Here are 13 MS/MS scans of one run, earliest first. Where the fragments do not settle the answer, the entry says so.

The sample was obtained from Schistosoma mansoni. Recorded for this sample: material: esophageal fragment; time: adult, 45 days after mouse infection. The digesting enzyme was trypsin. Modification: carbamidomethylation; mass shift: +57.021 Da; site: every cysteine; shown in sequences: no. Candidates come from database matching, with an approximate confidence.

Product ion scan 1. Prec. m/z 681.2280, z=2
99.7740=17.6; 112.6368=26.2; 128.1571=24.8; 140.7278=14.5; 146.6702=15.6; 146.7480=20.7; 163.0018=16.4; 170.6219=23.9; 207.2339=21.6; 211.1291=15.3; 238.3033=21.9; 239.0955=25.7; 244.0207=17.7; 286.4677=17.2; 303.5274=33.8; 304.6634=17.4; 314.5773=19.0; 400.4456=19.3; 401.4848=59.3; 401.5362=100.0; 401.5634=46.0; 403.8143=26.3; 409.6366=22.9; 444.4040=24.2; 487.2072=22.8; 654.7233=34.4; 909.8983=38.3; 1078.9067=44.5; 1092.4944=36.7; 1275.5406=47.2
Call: not identified

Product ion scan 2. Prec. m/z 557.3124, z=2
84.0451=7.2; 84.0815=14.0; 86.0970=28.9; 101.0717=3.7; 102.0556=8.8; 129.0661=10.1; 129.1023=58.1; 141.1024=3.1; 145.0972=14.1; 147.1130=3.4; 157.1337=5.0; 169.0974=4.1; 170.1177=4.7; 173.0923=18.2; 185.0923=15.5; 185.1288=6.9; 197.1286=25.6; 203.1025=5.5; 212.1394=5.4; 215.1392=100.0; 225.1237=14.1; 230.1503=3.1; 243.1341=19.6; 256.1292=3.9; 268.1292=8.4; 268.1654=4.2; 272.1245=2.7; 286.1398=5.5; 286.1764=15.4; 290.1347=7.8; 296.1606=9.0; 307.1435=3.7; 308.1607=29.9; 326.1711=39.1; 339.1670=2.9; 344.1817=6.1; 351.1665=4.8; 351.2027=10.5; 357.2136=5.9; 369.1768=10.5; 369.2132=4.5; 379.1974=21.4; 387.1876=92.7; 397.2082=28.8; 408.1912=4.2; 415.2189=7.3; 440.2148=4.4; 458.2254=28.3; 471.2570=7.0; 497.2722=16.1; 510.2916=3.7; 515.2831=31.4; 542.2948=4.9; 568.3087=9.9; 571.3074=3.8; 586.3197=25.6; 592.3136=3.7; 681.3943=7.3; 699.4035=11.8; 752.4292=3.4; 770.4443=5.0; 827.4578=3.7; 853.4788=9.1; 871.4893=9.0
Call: no reliable match

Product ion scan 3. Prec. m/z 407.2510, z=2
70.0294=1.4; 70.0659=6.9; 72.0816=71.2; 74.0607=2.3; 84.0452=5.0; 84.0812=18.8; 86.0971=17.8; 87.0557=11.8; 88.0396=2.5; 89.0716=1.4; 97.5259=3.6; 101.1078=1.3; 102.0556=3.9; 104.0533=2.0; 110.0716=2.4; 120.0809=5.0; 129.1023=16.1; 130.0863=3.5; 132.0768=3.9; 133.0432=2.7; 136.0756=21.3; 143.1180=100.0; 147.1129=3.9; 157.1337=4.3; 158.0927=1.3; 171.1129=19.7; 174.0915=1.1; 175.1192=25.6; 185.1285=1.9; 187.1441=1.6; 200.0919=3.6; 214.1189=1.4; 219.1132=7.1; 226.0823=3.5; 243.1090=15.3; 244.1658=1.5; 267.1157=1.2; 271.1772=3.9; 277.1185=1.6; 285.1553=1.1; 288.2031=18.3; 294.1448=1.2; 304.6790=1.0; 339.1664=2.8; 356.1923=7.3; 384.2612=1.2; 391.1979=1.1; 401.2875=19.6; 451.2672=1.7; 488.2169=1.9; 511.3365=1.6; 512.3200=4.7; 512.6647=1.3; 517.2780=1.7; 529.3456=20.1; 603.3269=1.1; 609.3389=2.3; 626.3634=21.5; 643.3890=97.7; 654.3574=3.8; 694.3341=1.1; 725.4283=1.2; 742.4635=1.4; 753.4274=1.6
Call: AVNQILR
Certainty: very strong, 98%
Molecular formula: C35H64N12O10 | Monoisotopic mass: 812.4868 Da | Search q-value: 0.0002
Matched peaks: y1 = 175.1192; y2 = 288.2031; y3 = 401.2875; y4 = 529.3456; y5 = 643.3890; y6 = 742.4635; b2 = 171.1129; b3 = 285.1553; y1-NH3 = 158.0927; y2-NH3 = 271.1772; y3-NH3 = 384.2612; y4-H2O = 511.3365; y4-NH3 = 512.3200; y5-NH3 = 626.3634; y6-NH3 = 725.4283; a2 = 143.1180; internal VN = 214.1189; internal NQ = 243.1090; internal NQI = 356.1923; imm. V = 72.0816; imm. Q-NH3 = 84.0452; imm. L/I = 86.0971; imm. N = 87.0557

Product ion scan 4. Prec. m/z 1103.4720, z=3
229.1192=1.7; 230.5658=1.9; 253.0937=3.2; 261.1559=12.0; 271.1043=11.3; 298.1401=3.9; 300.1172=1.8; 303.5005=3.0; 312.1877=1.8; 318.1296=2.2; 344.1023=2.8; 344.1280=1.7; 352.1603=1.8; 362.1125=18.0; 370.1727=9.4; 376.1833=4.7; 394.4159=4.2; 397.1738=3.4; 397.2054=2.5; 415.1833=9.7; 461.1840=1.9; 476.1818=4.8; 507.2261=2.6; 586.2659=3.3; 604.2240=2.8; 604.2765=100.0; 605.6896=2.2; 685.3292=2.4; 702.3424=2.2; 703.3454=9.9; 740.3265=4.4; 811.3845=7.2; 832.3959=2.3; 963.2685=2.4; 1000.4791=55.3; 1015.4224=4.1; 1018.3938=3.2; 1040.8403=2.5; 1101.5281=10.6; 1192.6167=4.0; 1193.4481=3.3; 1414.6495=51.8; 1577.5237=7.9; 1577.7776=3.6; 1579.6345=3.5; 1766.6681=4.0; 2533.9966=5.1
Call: NSCVESGESNEKQESTQPSETPAEVPMDGGK
Certainty: strong, 90%
Molecular formula: C131H210N38O58S2 | Monoisotopic mass: 3307.4093 Da | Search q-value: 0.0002 | Protein's organism: Schistosoma mansoni
Matched peaks: y3 = 261.1559; y4 = 376.1833; y5 = 507.2261; y6 = 604.2765; y7 = 703.3454; y8 = 832.3959; y10 = 1000.4791; y11 = 1101.5281; y14 = 1414.6495; b3 = 362.1125; b4 = 461.1840; b11 = 1193.4481; y6-H2O = 586.2659; y7-H2O = 685.3292; b3-H2O = 344.1023; internal VE = 229.1192; internal PAE = 298.1401; internal EST-H2O = 300.1172; internal EST = 318.1296; internal PMD = 344.1280; internal PSET = 415.1833; internal SCVE = 476.1818

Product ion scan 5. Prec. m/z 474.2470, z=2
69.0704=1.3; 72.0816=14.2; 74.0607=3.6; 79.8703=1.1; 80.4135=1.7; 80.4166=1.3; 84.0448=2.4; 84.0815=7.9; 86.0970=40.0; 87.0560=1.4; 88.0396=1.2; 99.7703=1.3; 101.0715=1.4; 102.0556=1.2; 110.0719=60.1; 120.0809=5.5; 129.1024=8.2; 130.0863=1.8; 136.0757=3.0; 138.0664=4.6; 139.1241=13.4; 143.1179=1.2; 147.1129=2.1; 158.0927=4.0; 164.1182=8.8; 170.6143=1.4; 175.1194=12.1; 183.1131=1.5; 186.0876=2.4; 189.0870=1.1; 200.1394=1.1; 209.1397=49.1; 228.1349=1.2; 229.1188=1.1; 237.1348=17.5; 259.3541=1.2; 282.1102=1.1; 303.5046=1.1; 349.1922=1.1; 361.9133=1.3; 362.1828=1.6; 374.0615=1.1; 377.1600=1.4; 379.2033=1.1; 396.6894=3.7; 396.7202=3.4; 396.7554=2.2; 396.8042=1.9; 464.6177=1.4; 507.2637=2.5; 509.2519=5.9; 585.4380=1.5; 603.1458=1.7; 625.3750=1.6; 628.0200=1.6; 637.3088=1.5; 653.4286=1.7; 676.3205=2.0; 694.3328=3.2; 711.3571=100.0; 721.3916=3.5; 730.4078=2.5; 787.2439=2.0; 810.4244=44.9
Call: HVGQFGFR
Certainty: strong, 95%
Molecular formula: C44H62N14O10 | Monoisotopic mass: 946.4773 Da | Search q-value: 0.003
Matched peaks: y1 = 175.1194; y6 = 711.3571; y7 = 810.4244; b2 = 237.1348; y1-NH3 = 158.0927; y3-NH3 = 362.1828; y4-NH3 = 509.2519; y5-NH3 = 637.3088; y6-NH3 = 694.3328; a2 = 209.1397; internal GQ = 186.0876; imm. V = 72.0816; imm. Q-NH3 = 84.0448; imm. Q = 101.0715; imm. H = 110.0719; imm. F = 120.0809

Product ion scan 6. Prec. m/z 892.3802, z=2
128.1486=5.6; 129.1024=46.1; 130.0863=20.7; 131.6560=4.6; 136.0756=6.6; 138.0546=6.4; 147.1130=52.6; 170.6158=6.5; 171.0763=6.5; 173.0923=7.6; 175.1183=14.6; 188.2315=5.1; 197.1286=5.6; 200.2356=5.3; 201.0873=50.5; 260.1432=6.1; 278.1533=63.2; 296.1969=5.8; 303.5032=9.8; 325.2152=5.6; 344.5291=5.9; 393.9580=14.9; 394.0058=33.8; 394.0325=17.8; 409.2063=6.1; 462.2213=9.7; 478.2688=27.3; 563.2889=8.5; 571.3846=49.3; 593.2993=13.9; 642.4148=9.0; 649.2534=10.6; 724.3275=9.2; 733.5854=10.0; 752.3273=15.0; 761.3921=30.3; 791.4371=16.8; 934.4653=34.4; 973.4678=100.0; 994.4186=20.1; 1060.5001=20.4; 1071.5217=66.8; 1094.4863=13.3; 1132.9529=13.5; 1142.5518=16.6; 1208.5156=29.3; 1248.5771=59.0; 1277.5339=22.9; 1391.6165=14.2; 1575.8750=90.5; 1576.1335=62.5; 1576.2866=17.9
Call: not identified

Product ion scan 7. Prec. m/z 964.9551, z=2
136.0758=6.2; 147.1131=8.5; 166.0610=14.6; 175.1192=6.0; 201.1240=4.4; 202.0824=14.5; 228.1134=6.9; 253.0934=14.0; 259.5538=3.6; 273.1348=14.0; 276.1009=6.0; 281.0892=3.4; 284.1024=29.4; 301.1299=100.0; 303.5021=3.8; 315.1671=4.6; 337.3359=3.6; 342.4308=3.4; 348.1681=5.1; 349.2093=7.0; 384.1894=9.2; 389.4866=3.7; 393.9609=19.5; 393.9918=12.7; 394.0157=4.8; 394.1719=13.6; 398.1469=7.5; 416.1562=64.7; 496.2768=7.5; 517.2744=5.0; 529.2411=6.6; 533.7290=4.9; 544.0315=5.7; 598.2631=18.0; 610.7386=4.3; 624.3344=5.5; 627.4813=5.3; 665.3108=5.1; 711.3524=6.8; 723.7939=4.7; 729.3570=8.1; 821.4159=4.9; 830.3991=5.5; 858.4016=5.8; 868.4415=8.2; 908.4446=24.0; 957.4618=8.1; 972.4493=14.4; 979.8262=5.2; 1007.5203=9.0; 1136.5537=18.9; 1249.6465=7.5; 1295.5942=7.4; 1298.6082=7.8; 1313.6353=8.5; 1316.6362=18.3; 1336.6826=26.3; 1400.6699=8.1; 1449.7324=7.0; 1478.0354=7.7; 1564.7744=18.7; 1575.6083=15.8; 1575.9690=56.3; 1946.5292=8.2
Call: YHDLSIEVSNM[Oxidation]QFTTK
Certainty: very strong, 99%
Molecular formula: C84H129N21O29S | Monoisotopic mass: 1927.8986 Da | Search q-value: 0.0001
Matched peaks: y1 = 147.1131; y3 = 349.2093; y4 = 496.2768; y5 = 624.3344; y8 = 972.4493; y11 = 1313.6353; y12 = 1400.6699; b2 = 301.1299; b3 = 416.1562; b4 = 529.2411; b6 = 729.3570; b7 = 858.4016; b8 = 957.4618; y7-CH4SO = 821.4159; y8-CH4SO = 908.4446; y9-CH4SO = 1007.5203; y10-CH4SO = 1136.5537; y11-CH4SO = 1249.6465; y12-CH4SO = 1336.6826; b3-H2O = 398.1469; b5-H2O = 598.2631; b6-H2O = 711.3524; a2 = 273.1348; a7 = 830.3991; imm. Y = 136.0758

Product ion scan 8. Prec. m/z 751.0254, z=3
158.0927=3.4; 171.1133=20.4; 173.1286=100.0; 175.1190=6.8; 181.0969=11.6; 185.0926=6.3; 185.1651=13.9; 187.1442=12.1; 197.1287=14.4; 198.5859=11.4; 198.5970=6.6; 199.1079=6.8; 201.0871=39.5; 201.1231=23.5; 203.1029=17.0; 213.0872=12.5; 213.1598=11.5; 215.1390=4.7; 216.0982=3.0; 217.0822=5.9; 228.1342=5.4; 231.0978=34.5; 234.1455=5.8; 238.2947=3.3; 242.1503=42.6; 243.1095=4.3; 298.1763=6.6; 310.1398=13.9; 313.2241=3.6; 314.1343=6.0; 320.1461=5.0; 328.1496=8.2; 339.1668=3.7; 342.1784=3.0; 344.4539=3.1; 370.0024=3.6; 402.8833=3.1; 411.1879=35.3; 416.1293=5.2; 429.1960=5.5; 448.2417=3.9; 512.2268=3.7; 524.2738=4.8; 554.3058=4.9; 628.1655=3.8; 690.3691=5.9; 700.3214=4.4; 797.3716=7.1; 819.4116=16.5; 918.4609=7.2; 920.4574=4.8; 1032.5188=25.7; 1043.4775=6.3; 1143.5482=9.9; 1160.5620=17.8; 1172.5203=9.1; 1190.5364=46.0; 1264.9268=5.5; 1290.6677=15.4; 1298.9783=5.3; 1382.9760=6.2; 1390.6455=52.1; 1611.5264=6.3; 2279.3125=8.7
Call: TVSETITHQYTEPTETLTEA
Certainty: weak, 60%
Runners-up: something else (weak, 40%)
Matched peaks: y3 = 320.1461; b2 = 201.1231; b10 = 1160.5620; b12 = 1390.6455; y2-H2O = 201.0871; b10-NH3 = 1143.5482; a2 = 173.1286; internal TEP-H2O = 310.1398; internal TEP = 328.1496; internal TEPT = 429.1960
Probably mixed in: GLAVQNVEELDVSK, charge 2, m/z 750.90; its peaks: b2 = 171.1133; y2 = 234.1455; b3 = 242.1503; y4 = 448.2417; y6 = 690.3691; y7 = 819.4116; y9 = 1032.5188

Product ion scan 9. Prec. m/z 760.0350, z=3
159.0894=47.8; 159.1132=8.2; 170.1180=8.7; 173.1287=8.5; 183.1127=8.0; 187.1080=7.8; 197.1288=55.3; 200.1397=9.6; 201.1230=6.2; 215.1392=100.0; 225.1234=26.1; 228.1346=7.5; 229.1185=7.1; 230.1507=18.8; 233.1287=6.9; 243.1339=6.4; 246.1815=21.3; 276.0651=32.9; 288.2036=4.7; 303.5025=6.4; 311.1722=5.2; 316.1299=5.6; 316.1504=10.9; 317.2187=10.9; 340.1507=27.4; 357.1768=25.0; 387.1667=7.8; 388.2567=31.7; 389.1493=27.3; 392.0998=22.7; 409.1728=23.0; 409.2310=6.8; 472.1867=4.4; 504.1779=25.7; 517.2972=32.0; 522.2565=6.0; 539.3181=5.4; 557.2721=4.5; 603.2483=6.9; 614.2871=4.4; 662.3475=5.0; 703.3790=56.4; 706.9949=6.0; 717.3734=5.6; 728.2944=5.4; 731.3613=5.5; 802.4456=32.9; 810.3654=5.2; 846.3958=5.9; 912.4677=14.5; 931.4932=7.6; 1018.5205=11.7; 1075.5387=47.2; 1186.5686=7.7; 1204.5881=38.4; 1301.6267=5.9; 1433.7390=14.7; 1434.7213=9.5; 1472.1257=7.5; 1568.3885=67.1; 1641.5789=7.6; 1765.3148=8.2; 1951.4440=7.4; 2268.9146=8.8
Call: EIDCLDVTKEGSEVWEAAVK
Certainty: very strong, 99%
Molecular formula: C98H156N24O36S | Monoisotopic mass: 2277.0835 Da | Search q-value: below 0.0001
Matched peaks: y2 = 246.1815; y3 = 317.2187; y3^2 = 159.1132; y4 = 388.2567; y5 = 517.2972; y6 = 703.3790; y7 = 802.4456; y8 = 931.4932; y9 = 1018.5205; y10 = 1075.5387; y11 = 1204.5881; y13 = 1433.7390; y13^2 = 717.3734; b2 = 243.1339; y11-H2O = 1186.5686; b2-H2O = 225.1234; b3-H2O = 340.1507; b6-H2O = 728.2944; a2 = 215.1392; internal VT-CO = 173.1287; internal VT-H2O = 183.1127; internal VT = 201.1230; internal ID = 229.1185; internal TK = 230.1507; internal DC = 276.0651; internal WE = 316.1299; internal DVT = 316.1504; internal WEA = 387.1667; internal IDC = 389.1493; internal DCLD = 504.1779; imm. W = 159.0894

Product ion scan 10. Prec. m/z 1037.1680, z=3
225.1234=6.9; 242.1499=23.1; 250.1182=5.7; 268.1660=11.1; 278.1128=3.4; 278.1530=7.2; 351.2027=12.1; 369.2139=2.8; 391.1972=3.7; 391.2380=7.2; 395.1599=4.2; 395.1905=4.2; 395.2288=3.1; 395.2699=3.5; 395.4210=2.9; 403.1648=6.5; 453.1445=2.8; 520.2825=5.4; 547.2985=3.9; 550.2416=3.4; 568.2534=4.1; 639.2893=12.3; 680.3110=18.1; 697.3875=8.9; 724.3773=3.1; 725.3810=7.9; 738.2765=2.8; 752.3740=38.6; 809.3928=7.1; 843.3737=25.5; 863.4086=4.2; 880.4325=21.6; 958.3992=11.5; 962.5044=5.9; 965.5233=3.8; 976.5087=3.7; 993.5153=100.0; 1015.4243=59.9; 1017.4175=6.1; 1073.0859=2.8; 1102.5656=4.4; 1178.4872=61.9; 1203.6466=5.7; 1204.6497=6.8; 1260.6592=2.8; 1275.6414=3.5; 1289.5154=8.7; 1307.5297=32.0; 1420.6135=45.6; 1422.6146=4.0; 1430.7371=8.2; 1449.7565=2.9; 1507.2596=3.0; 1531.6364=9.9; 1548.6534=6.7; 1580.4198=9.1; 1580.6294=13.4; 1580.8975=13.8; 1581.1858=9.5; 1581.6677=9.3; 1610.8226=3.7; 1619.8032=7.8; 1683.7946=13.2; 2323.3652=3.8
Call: IQPAHFDALPLGTSLQLEYGDYCELMK
Certainty: very strong, 99%
Molecular formula: C140H213N33O43S2 | Monoisotopic mass: 3108.4936 Da | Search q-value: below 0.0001 | Protein's organism: Schistosoma mansoni
Matched peaks: y2 = 278.1530; y3 = 391.2380; y4 = 520.2825; y5 = 680.3110; y6 = 843.3737; y7 = 958.3992; y8 = 1015.4243; y9 = 1178.4872; y10 = 1307.5297; y11 = 1420.6135; b2 = 242.1499; b5 = 547.2985; b7 = 809.3928; b8 = 880.4325; b9 = 993.5153; b11 = 1203.6466; y10-H2O = 1289.5154; y12-NH3 = 1531.6364; b2-NH3 = 225.1234; b8-NH3 = 863.4086; b14-H2O = 1430.7371; a9 = 965.5233; internal PLG = 268.1660; internal PLGT = 369.2139; internal CEL = 403.1648; internal YCE = 453.1445; internal PAHFD = 568.2534; internal PAHFDA = 639.2893; b11 isotope = 1204.6497

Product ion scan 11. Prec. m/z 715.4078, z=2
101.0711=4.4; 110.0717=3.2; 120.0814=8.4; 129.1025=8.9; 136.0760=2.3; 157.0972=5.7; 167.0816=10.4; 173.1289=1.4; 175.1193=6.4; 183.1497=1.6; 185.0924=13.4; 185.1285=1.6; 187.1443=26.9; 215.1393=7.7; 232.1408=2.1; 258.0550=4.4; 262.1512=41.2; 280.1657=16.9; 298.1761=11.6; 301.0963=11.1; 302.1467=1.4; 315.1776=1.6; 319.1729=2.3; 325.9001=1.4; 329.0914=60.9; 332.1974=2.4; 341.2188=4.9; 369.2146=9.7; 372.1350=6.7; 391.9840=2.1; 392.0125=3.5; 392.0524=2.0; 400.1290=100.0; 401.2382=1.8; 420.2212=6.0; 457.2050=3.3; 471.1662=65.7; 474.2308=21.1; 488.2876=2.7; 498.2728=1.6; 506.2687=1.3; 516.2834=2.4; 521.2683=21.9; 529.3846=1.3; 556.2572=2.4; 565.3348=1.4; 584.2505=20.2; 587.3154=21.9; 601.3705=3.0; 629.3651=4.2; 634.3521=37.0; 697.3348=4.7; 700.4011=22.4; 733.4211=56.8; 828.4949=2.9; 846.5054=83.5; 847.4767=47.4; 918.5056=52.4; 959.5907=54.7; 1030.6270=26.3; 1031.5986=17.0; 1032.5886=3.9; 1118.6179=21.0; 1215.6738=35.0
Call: TLPSLAFLLPDSR
Certainty: very strong, 99%
Molecular formula: C66H108N16O19 | Monoisotopic mass: 1428.7977 Da | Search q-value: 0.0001
Matched peaks: y1 = 175.1193; y2 = 262.1512; y4 = 474.2308; y5 = 587.3154; y6 = 700.4011; y8 = 918.5056; y9 = 1031.5986; y10 = 1118.6179; y11 = 1215.6738; b2 = 215.1393; y4-NH3 = 457.2050; b6-H2O = 565.3348; a2 = 187.1443; internal LPS-H2O = 280.1657; internal LPS = 298.1761; internal LAF = 332.1974; internal PSLA = 369.2146; internal PSLAF = 516.2834; internal PSLAFL = 629.3651; imm. F = 120.0814

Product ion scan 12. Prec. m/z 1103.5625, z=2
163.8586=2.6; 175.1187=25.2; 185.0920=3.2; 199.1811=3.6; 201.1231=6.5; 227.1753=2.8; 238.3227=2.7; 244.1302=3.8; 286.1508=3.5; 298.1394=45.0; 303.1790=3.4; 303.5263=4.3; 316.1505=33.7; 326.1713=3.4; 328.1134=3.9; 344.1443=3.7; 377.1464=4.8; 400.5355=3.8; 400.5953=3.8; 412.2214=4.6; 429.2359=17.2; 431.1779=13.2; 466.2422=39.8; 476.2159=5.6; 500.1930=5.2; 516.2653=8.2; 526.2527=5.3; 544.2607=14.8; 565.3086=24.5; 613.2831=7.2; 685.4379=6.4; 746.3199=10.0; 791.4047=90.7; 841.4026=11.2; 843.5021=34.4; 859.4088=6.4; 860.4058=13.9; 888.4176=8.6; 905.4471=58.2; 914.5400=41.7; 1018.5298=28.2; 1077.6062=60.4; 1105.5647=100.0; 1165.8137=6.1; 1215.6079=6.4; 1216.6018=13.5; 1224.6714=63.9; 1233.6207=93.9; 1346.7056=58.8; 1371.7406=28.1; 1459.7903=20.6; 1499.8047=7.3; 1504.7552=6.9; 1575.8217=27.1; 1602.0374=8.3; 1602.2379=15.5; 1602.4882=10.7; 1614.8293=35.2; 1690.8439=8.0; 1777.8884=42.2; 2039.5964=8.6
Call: no confident match

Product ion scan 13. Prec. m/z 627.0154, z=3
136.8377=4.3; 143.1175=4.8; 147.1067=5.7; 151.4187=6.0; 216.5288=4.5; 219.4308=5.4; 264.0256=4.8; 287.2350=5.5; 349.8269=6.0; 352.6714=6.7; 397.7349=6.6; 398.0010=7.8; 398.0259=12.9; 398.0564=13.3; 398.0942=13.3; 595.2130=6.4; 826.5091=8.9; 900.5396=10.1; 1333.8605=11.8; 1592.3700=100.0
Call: no confident match